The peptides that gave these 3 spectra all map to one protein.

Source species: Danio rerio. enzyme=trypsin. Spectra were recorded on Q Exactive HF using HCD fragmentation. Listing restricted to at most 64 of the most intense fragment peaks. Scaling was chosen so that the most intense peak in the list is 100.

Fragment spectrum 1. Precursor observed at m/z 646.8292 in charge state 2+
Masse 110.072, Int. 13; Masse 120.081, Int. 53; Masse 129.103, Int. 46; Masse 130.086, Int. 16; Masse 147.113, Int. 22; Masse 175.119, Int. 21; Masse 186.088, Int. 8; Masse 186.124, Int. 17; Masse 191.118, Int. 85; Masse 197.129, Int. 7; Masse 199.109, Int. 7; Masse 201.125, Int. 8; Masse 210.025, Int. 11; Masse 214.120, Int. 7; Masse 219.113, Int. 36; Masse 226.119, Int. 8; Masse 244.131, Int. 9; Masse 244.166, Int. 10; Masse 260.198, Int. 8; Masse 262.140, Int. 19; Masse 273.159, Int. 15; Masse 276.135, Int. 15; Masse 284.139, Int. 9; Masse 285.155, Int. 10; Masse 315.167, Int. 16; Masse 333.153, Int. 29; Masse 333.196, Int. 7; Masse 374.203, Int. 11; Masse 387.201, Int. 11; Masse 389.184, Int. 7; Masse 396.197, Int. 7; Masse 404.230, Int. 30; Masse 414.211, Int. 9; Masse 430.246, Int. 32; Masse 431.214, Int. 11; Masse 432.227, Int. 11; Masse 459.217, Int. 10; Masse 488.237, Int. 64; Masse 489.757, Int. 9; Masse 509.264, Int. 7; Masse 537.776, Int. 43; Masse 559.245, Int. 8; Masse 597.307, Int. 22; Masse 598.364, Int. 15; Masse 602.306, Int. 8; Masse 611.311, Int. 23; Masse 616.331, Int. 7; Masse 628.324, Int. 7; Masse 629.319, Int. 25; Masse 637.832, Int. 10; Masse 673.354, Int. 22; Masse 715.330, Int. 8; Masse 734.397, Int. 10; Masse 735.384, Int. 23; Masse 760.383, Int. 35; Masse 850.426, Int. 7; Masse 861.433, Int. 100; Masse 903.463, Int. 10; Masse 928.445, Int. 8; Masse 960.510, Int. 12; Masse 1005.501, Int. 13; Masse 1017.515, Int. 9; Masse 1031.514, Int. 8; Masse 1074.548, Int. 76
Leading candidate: AFGGVTSGKPEDK
Match confidence: almost certain
Peak annotations: y8 = 861.43; a2 = 191.12; y11 = 1074.55; y4 = 488.24; immonium F = 120.08; y1-H2O = 129.10; y11++ = 537.78; b2 = 219.11; y7 = 760.38; a5 = 404.23; b4 = 333.15; y12++ = 611.31; y1 = 147.11; y6 = 673.35; y2 = 262.14; int(GK) = 186.12; int(GGVT) = 315.17; y1-NH3 = 130.09; b3 = 276.14; y9 = 960.51; b5 = 432.23; y8++ = 431.21; int(TSGK) = 374.20; parent-H2O++ = 637.83; b5-H2O = 414.21; y2-H2O = 244.13; y10 = 1017.52; int(VT) = 201.13; y12-H2O++ = 602.31; b11 = 1031.51; int(GGV) = 214.12; y5 = 616.33; y10++ = 509.26

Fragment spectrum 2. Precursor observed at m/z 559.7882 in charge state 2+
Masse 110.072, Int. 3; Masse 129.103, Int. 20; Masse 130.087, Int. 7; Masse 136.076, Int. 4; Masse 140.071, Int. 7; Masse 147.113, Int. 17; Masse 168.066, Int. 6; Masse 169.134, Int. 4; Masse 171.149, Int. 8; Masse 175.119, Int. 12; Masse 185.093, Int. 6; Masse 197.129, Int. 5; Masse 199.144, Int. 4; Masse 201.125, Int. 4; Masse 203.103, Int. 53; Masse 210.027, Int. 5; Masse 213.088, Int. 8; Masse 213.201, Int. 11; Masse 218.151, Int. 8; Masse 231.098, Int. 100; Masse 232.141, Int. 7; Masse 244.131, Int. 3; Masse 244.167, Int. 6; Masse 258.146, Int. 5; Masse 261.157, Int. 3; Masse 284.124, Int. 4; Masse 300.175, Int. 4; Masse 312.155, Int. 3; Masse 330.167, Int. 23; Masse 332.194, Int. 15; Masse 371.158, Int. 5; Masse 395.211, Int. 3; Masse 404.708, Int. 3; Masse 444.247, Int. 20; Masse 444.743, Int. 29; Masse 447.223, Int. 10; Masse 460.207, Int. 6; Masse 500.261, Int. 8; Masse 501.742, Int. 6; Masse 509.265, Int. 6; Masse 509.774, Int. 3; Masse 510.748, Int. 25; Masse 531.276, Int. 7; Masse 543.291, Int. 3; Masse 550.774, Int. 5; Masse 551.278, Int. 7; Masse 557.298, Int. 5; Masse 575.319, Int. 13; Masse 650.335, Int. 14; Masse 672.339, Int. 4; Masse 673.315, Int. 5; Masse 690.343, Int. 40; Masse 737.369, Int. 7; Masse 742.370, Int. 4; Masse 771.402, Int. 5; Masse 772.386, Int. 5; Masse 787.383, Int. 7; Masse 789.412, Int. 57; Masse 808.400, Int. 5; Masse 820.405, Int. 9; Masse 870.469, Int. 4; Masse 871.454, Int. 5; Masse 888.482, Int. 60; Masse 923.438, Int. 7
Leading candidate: TEVVDKDGQK
Match confidence: almost certain
Peak annotations: b2 = 231.10; y8 = 888.48; y7 = 789.41; a2 = 203.10; y6 = 690.34; y8++ = 444.74; b3 = 330.17; y1-H2O = 129.10; y1 = 147.11; y3 = 332.19; y5 = 575.32; y4 = 447.22; y9-H2O++ = 500.26; b2-H2O = 213.09; int(VV-CO) = 171.15; y1-NH3 = 130.09; b7 = 787.38; parent-NH3++ = 551.28; y9++ = 509.27; y7-NH3 = 772.39; y2-NH3 = 258.15; y7-H2O = 771.40; y6-NH3 = 673.32; y8-NH3 = 871.45; y6-H2O = 672.34; y8-H2O = 870.47; int(VV) = 199.14; int(DK) = 244.13; y7++ = 395.21; b3-H2O = 312.16

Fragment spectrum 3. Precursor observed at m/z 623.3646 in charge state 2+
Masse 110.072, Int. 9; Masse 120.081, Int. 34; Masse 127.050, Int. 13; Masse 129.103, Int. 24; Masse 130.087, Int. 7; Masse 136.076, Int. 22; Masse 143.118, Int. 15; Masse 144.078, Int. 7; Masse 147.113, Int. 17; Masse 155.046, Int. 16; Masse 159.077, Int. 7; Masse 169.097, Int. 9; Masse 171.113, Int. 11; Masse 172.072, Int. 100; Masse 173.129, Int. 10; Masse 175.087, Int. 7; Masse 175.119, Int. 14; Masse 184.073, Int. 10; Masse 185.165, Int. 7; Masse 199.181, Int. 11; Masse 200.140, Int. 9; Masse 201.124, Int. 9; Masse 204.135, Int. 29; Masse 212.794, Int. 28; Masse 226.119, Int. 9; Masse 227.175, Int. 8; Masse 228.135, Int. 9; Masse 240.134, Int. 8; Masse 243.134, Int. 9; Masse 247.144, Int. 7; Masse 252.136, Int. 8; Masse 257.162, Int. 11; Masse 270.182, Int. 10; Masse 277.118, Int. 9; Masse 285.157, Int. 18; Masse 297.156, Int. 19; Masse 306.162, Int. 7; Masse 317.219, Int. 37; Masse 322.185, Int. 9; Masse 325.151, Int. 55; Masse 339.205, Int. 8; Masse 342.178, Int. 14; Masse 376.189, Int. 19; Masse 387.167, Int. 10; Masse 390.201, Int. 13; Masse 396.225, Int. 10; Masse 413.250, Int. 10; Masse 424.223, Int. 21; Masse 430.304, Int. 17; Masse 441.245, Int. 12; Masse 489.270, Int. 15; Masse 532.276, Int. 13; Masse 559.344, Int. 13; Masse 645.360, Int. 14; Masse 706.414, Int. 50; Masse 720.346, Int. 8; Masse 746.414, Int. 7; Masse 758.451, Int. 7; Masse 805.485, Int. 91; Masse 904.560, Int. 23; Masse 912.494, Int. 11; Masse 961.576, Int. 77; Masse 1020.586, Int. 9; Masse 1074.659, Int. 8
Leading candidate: GNLGVVFEILGK
Match confidence: almost certain
Peak annotations: b2 = 172.07; y7 = 805.49; y9 = 961.58; b4-NH3 = 325.15; y6 = 706.41; y3 = 317.22; immonium F = 120.08; y2 = 204.14; y1-H2O = 129.10; y8 = 904.56; b5-NH3 = 424.22; int(VFE) = 376.19; b3 = 285.16; y1 = 147.11; y4 = 430.30; b2-NH3 = 155.05; int(LG-CO) = 143.12; int(VFEI) = 489.27; b4 = 342.18; int(FEI) = 390.20; y5 = 559.34; b5 = 441.25; a3 = 257.16; int(LG) = 171.11; int(IL-CO) = 199.18; int(LGV) = 270.18; a5 = 413.25; int(NL-CO) = 200.14; int(EI) = 243.13; int(FE) = 277.12; int(NL) = 228.14; int(IL) = 227.18; y10 = 1074.66; int(VF) = 247.14; y1-NH3 = 130.09; a2 = 144.08

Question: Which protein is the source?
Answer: Complex I assembly factor ACAD9, mitochondrial (acad9, Q1ED16).

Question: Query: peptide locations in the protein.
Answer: TEVVDKDGQK (239-248), AFGGVTSGKPEDK (260-272), GNLGVVFEILGK (468-479).

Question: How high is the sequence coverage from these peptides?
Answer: 6%, that is 35 of 630 residues.